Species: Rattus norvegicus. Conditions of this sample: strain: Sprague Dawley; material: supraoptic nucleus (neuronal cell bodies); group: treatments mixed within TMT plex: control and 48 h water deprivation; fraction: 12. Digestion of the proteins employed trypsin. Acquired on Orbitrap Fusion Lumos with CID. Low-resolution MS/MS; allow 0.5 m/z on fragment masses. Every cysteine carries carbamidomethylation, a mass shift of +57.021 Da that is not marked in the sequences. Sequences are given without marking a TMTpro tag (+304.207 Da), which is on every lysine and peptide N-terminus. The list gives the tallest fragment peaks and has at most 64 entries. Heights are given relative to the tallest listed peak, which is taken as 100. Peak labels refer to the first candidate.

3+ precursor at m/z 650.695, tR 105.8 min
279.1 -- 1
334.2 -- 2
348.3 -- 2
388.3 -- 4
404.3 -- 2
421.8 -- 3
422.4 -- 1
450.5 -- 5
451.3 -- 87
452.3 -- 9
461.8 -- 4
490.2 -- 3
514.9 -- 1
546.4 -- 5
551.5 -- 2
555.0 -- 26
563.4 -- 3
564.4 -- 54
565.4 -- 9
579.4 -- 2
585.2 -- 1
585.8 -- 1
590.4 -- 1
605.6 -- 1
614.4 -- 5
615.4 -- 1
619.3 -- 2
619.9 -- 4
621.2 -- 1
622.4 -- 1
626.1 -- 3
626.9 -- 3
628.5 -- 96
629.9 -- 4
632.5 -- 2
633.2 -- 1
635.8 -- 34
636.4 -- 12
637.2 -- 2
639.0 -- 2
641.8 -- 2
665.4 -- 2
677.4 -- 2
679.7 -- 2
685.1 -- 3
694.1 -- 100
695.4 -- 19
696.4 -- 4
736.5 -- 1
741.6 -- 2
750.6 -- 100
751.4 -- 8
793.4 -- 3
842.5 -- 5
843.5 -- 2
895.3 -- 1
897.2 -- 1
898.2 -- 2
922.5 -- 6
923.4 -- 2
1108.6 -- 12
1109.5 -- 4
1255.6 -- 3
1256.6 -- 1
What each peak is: {"b9²⁺": 694.1, "b10²⁺": 750.6, "b8²⁺": 628.5, "y1": 451.3, "y2": 564.4, "b7²⁺": 555.0, "y3": 695.4, "b7": 1108.6, "y2+i": 565.4, "y1+i": 452.3, "b5": 922.5, "y4": 842.5, "y3+i": 696.4, "b7+i": 1109.5, "b5²⁺": 461.8, "b4": 793.4, "y4²⁺": 421.8, "b6²⁺": 490.2, "b8": 1255.6, "b8-H2O²⁺": 619.3, "y3-H2O": 677.4, "y4+i": 843.5, "b5+i": 923.4, "b8+i": 1256.6}
Proposed sequence: VFNQEGEFMLK, 0.99
PTMs: only the fixed ones | Calculated monoisotopic mass: 1949.0578 Da | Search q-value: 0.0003 | Protein match: Tripartite motif-containing protein 2 (Trim2, D3ZQG6) | Position in protein: 648-658 | Species: Rattus norvegicus | Residues the ladder does not order: V1-Q4